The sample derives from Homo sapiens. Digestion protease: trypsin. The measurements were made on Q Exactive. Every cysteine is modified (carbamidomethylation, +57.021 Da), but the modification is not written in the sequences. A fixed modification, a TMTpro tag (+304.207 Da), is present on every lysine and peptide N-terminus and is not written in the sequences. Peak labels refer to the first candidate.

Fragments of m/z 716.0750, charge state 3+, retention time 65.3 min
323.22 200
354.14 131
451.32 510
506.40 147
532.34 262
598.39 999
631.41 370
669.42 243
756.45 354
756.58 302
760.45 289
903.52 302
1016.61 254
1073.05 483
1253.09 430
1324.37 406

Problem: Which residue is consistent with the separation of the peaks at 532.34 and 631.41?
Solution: Observed difference: 99.07. Matching residue: valine (V). Residue mass: 99.07.

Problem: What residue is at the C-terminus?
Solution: Lysine, K.

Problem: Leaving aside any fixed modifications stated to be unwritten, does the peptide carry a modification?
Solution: No.

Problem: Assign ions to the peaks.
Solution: y1 (451.32), y2 (598.39), y3 (669.42), y4 (756.45), y5 (903.52), y6 (1016.61), b2 (532.34), b3 (631.41), b4 (760.45)

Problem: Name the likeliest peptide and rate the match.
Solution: QVVENQQLFSAFK, firm, 99%

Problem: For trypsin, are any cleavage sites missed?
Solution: None were missed.

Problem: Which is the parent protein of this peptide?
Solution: Microtubule cross-linking factor 1 (MTCL1, Q9Y4B5), residues 1131 to 1143.

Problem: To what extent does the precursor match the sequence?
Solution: The deviation from the calculated m/z of 716.0766 is -2.2 ppm.

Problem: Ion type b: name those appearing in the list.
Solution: b2, b3 and b4.